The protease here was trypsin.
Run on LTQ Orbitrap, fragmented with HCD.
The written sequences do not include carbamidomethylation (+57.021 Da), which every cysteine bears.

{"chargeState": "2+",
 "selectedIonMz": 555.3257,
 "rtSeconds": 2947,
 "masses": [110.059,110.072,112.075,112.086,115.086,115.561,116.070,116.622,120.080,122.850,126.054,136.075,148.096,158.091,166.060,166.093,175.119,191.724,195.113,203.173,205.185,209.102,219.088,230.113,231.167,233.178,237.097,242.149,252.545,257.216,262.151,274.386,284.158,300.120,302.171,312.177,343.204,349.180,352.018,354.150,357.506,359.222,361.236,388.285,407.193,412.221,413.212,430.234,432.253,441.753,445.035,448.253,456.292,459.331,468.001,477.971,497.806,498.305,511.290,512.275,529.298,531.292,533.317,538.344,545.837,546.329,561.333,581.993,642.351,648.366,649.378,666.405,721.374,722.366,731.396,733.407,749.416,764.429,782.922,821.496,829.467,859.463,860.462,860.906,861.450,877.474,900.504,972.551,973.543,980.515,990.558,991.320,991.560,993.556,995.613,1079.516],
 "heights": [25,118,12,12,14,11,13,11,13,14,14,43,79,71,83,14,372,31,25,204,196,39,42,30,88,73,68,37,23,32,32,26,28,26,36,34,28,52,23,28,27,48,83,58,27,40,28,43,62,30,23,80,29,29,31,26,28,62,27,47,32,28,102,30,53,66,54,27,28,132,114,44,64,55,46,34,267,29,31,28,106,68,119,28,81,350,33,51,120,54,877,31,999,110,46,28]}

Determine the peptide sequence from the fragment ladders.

Taking the precursor at m/z 555.3257 with its charge of 2+, we get a neutral mass of 1108.637 Da.

The y-ion series, read from the C-terminus, with a start of 19.018 (water plus a proton):
y1 175.119: +156.101 = R
y2 262.151: +87.032 = S
y3 349.180: +87.029 = S
y4 448.253: +99.073 = V
y5 561.333: +113.080 = L/I
y6 648.366: +87.033 = S
y7 749.416: +101.050 = T
y8 877.474: +128.058 = Q
y9 990.558: +113.084 = L/I
Between the last y ion and the whole peptide (MH+): 119.09 = S with the terminal +32.06

We read the b series from the N-terminus, starting from a proton (1.007):
b 233.178: +232.171 = an unread stretch
b 361.236: +128.058 = Q

The matched peptide reads [+32.0564]-SLQTSLVSSR and has a calculated mass of 1108.639 Da. The mass differences alone cannot distinguish L from I.

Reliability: 90%
Ion assignments: 112.086 is imm(R-NH3), 158.091 is y1-NH3, 175.119 is y1, 205.185 is a2, 230.113 is internal QT, 233.178 is b2, 242.149 is internal LQ, 262.151 is y2, 284.158 is internal TSL-H2O, 302.171 is internal TSL, 349.180 is y3, 361.236 is b3, 448.253 is y4, 561.333 is y5, 648.366 is y6, 731.396 is y7-H2O, 749.416 is y7, 859.463 is y8-H2O, 877.474 is y8, 972.551 is y9-H2O, 973.543 is y9-NH3, 990.558 is y9, 991.560 is y9 isotope